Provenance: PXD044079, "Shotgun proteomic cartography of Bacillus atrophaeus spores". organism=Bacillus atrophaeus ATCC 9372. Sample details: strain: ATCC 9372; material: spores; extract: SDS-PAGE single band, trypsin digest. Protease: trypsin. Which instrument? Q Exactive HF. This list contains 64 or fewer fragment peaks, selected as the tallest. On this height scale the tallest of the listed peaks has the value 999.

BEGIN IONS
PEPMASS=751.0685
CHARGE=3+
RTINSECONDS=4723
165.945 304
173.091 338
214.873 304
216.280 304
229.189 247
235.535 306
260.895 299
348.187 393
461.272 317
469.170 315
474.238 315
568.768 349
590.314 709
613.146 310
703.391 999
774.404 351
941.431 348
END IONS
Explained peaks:
  348.187 y3 +NSK
  461.272 y4 +L
  590.314 y5 +E
  703.391 y6 +I
  173.091 a2
Shortlist:
1. EAETLHKELQQQIIELNSK - 0.60